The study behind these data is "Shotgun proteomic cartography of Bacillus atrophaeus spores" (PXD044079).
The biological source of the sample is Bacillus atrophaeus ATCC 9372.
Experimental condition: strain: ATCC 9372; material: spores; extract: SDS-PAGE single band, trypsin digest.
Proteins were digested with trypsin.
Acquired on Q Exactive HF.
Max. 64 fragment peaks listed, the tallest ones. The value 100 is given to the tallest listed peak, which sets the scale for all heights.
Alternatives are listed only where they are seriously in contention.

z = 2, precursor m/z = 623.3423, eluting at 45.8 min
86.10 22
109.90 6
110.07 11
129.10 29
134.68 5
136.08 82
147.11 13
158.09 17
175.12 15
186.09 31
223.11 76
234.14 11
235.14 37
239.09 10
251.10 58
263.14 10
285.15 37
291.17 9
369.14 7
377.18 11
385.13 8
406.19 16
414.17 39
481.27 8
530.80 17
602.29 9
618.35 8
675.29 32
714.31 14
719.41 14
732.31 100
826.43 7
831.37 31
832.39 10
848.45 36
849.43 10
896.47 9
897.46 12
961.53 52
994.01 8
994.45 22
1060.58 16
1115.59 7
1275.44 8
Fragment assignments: y1 +R = 175.12 | y3 +SD = 377.18 | y5 +LK = 618.35 | y6 +T = 719.41 | y7 +E = 848.45 | y8 +I = 961.53 | y8 2+ = 481.27 | y9 +V = 1060.58 | y9 2+ = 530.80 | b2 +NA = 186.09 | b3 +V = 285.15 | a2 = 158.09 | imm L/I = 86.10
Hits:
1. NAVIETLKSDR, 0.99
PTMs: none | Formula: C52H92N16O19 | Mass error: -1.9 ppm | Share of listed intensity explained: 29% | Cleavages seen: 7 of 10 | Neutral mass: 1244.670 Da